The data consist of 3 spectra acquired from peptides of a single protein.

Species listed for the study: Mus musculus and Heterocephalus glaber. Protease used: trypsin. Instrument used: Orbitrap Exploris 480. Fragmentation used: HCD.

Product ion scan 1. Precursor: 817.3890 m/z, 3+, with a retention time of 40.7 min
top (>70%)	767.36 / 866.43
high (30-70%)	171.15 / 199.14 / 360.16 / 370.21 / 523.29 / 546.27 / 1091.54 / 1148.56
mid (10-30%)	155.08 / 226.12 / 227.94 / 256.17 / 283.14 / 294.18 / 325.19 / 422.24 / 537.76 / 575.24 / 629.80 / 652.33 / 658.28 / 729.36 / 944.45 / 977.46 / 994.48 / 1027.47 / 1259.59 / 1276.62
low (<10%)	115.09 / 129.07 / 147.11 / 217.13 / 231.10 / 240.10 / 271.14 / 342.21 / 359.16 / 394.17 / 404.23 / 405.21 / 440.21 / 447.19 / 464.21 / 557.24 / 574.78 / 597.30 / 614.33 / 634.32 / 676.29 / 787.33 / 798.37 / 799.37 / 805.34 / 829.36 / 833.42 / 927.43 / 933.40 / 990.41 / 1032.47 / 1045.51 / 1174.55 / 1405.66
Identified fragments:
- 147.11: y1
- 294.18: y2
- 422.24: y3
- 523.29: y4
- 652.33: y5
- 767.36: y6
- 866.43: y7
- 994.48: y8
- 1091.54: y9
- 546.27: y9(2+)
- 1148.56: y10
- 574.78: y10(2+)
- 1276.62: y11
- 1405.66: y12
- 199.14: b2
- 256.17: b3
- 370.21: b4
- 614.33: b6
- 729.36: b7
- 944.45: b9
- 1045.51: b10
- 1174.55: b11
- 404.23: y3-18
- 405.21: y3-17
- 634.32: y5-18
- 977.46: y8-17
- 537.76: y9-17(2+)
- 1259.59: y11-17
- 629.80: y11-18(2+)
- 1032.47: y18-17(2+)
- 597.30: b6-17
- 798.37: b8-18
- 799.37: b8-17
- 927.43: b9-17
- 1027.47: b10-18
- 171.15: a2
- 342.21: a4
- 155.08: GP internal
- 226.12: PQ internal
- 231.10: TE internal
- 271.14: VGN internal
- 283.14: QGP internal
- 325.19: PQV internal
- 359.16: QTE internal
- 360.16: PFD internal
- 440.21: PQVD internal
- 447.19: PFDS internal
- 575.24: PFDSQ internal
- 676.29: PFDSQT internal
Sequence: VVGNPFDSQTEQGPQVDETQFK - very high, 99%

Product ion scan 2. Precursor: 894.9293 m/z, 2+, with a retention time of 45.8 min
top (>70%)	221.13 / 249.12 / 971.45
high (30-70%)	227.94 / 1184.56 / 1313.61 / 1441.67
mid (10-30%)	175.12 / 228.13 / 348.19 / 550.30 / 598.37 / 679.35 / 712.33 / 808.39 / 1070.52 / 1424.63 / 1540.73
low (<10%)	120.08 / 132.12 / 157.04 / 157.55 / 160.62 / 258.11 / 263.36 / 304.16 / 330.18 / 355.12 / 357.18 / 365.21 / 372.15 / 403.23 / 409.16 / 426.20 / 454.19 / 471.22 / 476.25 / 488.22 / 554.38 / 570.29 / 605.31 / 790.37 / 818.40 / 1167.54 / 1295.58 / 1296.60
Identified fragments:
- 175.12: y1
- 304.16: y2
- 403.23: y3
- 550.30: y4
- 679.35: y5
- 808.39: y6
- 971.45: y7
- 1070.52: y8
- 1184.56: y9
- 1313.61: y10
- 1441.67: y11
- 1540.73: y12
- 249.12: b2
- 348.19: b3
- 476.25: b4
- 818.40: b7
- 790.37: y6-18
- 1167.54: y9-17
- 1295.58: y10-18
- 1424.63: y11-17
- 712.33: y11-18(2+)
- 330.18: b3-18
- 221.13: a2
- 228.13: VQ internal
- 258.11: QE internal
- 357.18: VQE internal
- 372.15: QEN internal
- 471.22: VQEN internal
- 120.08: imm. F
Sequence: TFVQENVYEEFVER - very high, 99%

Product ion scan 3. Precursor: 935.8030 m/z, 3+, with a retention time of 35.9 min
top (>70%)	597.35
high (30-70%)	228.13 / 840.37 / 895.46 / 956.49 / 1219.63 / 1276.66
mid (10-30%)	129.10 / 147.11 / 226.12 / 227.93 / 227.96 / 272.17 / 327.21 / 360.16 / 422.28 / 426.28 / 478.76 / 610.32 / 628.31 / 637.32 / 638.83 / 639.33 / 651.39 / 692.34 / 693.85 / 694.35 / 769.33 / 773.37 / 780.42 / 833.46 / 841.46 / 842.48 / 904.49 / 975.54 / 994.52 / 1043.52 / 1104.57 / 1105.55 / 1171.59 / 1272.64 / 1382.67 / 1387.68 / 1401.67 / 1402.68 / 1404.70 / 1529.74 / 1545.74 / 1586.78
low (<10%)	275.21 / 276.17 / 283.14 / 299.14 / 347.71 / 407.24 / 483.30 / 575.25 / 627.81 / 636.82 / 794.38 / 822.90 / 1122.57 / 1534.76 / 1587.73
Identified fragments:
- 147.11: y1
- 275.21: y2
- 422.28: y3
- 651.39: y5
- 780.42: y6
- 895.46: y7
- 994.52: y8
- 1122.57: y9
- 1219.63: y10
- 610.32: y10(2+)
- 1276.66: y11
- 638.83: y11(2+)
- 1404.70: y12
- 426.28: b4
- 483.30: b5
- 597.35: b6
- 347.71: b7(2+)
- 841.46: b8
- 956.49: b9
- 478.76: b9(2+)
- 1043.52: b10
- 1171.59: b11
- 1272.64: b12
- 636.82: b12(2+)
- 1401.67: b13
- 1529.74: b14
- 1586.78: b15
- 129.10: y1-18
- 1104.57: y9-18
- 1105.55: y9-17
- 1387.68: y12-17
- 693.85: y12-18(2+)
- 694.35: y12-17(2+)
- 627.81: b12-18(2+)
- 628.31: b12-17(2+)
- 692.34: b13-18(2+)
- 226.12: PQ internal
- 228.13: QV internal
- 276.17: FK internal
- 283.14: QGP internal
- 360.16: PFD internal
- 575.25: PFDSQ internal
- 637.32: b12(2+) 13C
- 639.33: y11(2+) 13C
- 1402.68: b13 13C
Sequence: ARVVGNPFDSQTEQGPQVDETQFKK - very high, 99%

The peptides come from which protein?
aldehyde dehydrogenase (NAD(+)) (Aldh2, G5AKU7, Heterocephalus glaber).

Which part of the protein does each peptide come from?
TFVQENVYEEFVER (329-342), ARVVGNPFDSQTEQGPQVDETQFKK (349-373), VVGNPFDSQTEQGPQVDETQFK (351-372).

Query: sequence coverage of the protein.
39 of the 521 residues, or 7%.